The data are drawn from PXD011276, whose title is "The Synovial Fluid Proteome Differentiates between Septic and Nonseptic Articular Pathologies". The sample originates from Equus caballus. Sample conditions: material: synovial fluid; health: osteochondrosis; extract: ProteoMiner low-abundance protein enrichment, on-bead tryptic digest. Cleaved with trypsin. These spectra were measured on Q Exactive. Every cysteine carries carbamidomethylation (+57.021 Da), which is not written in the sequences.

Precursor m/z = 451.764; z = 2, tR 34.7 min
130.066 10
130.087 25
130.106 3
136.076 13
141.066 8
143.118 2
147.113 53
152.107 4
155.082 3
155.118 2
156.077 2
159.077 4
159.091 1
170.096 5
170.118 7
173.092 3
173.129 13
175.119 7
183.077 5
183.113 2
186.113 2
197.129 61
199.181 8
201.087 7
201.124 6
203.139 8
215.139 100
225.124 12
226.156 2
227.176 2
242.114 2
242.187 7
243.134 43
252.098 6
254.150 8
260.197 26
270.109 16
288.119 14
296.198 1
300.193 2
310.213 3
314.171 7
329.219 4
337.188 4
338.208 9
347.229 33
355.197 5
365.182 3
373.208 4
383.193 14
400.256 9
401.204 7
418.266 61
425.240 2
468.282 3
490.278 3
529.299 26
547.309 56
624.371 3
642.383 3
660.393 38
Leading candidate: ELLEASLK (confidence 0.99)
Elemental formula: C40H71N9O14; Intensity explained: 74%; Bond coverage: 6 of 7; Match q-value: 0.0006; Taxon: Equus caballus; Order not fixed by the main ion series: E1-L2
Peak annotations: 130.087 (y1-NH3), 141.066 (internal-AS-H2O), 147.113 (y1), 159.077 (internal-AS), 173.092 (internal-EA-CO), 183.077 (internal-EA-H2O), 199.181 (internal-LL-CO), 201.087 (internal-EA), 201.124 (y4-NH3++), 215.139 (a2), 225.124 (b2-H2O), 227.176 (internal-LL), 242.187 (y2-H2O), 243.134 (b2), 260.197 (y2), 270.109 (internal-EAS-H2O), 288.119 (internal-EAS), 314.171 (internal-LEA), 329.219 (y3-H2O), 338.208 (b3-H2O), 347.229 (y3), 400.256 (y4-H2O), 401.204 (internal-LEAS), 418.266 (y4), 529.299 (y5-H2O), 547.309 (y5), 642.383 (y6-H2O), 660.393 (y6)